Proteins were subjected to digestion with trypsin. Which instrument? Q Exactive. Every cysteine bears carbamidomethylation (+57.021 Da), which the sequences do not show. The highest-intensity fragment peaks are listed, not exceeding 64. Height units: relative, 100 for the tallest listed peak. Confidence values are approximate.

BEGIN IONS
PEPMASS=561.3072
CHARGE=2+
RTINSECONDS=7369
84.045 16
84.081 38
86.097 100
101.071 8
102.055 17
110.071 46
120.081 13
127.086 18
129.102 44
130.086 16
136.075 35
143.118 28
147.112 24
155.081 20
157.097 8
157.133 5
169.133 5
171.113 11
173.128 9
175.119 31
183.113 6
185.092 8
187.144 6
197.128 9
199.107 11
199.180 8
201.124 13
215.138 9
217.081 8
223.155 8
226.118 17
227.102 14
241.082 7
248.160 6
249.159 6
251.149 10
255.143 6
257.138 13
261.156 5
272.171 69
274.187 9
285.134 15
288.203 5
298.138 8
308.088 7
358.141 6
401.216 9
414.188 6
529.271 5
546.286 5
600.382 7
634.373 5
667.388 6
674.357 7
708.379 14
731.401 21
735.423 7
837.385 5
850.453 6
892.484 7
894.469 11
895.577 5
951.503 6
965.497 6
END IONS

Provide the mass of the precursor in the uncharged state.
1120.600 Da, i.e. (m/z − 1.00728) × 2.

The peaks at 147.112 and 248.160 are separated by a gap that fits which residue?
Peak-to-peak difference 101.048; matches threonine (T), residue mass 101.048.

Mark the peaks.
147.112 y1
248.160 y2
634.373 y6
735.423 y7
850.453 y8
951.503 y9
171.113 b2
129.102 y1-H2O
130.086 y1-NH3
143.118 a2
84.081 immonium K-NH3
86.097 immonium L/I

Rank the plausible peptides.
GLTDTATTLTK (confidence 99%)

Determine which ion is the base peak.
You are looking at immonium L/I at m/z 86.097, which corresponds to the immonium ion of leucine or isoleucine.

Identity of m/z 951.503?
The identity of the m/z 951.503 peak is y9: the last 9 residues (TDTATTLTK), charge 1+.